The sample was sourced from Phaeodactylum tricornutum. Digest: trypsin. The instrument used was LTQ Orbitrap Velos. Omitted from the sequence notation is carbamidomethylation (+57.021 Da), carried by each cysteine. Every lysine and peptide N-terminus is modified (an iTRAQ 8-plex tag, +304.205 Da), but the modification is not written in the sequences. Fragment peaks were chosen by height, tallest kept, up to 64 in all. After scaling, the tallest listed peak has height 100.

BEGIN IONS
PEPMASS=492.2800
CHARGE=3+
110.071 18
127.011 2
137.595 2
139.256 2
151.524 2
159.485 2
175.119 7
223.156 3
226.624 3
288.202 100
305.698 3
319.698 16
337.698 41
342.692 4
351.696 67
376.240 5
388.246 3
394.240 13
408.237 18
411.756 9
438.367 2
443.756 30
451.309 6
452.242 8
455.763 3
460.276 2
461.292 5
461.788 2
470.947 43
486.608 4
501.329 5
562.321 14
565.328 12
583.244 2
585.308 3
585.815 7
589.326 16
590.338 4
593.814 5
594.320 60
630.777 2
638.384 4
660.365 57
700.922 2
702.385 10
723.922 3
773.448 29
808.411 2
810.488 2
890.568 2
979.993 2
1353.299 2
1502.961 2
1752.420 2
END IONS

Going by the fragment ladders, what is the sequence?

Precursor: m/z 492.2800; charge: 3+; neutral mass: 1473.818 Da.

y series (read from the C-terminus; start 19.018, water plus a proton):
y1 175.119: +156.101 = R
y2 288.202: +113.083 = L/I
y(n) 589.326: +301.124 = a gap, perhaps D + W
y(n) 660.365: +71.039 = A
y(n) 773.448: +113.083 = L/I
Beyond the last y ion, up to the whole peptide (MH+): 701.38 = a gap, not read here

The b series is read from the N-terminus and starts from a proton (1.007):
b1 452.242: +451.235 = M(+15.99) with the terminal +304.21
b2 565.328: +113.086 = L/I
b3 702.385: +137.057 = H

Result: M(+15.99)LHLA[gap 301.124]LR, incomplete where a mass is shown. Mass does not tell L from I, so L stands for either.

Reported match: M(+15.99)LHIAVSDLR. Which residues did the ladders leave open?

301.124 Da is VSD, whose residues add up to 301.127.
Calculated mass 1473.828 Da; observed 1473.818 Da.

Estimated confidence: firm
Matched peaks: 175.119 = y1 +R | 288.202 = y2 +L | 589.326 = y5 +VSD | 660.365 = y6 +A | 773.448 = y7 +I | 455.763 = y8²⁺ +H | 452.242 = b1 +M(+15.99) | 565.328 = b2 +L | 702.385 = b3 +H | 351.696 = b3²⁺ | 408.237 = b4²⁺ +I | 443.756 = b5²⁺ +A | 594.320 = b8²⁺ +VSD | 501.329 = b2-CH4SO | 638.384 = b3-CH4SO | 342.692 = b3-H2O²⁺ | 585.308 = b8-H2O²⁺ | 470.947 = precursor-CH4SO³⁺ | 486.608 = precursor-NH3³⁺ | 110.071 = Imm-H